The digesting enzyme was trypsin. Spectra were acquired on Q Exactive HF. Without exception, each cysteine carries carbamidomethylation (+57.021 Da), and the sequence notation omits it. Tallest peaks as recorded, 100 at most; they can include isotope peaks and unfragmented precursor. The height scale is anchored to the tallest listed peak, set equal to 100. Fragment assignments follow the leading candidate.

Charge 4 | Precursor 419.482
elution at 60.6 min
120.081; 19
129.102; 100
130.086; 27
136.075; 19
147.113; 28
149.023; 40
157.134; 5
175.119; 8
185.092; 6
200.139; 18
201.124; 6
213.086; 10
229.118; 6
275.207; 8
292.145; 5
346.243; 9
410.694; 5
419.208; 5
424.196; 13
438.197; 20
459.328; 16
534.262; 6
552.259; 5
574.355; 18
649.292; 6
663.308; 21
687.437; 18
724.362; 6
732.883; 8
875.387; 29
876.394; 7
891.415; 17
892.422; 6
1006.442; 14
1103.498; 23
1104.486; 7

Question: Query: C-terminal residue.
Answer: K, that is, lysine.

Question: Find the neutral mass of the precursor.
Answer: Mass (neutral) 1673.899 Da, computed as (m/z − 1.00728) × 4.

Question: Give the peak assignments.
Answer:
- 129.102: y1-H2O
- 147.113: y1
- 130.086: y1-NH3
- 136.075: imm. Y
- 574.355: y5
- 687.437: y6
- 459.328: y4
- 346.243: y3
- 275.207: y2
- 732.883: y12^2+
- 534.262: internal VRDY

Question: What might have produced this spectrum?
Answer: IPDVRDYELDLAKK - almost certain, 99%

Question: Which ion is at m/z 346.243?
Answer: What appears at m/z 346.243 is y3, namely the last 3 residues (AKK), charge 1+.

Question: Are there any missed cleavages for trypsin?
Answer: 2: after R5 and K13.

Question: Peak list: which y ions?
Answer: y1, y2, y3, y4, y5, y6 and y12.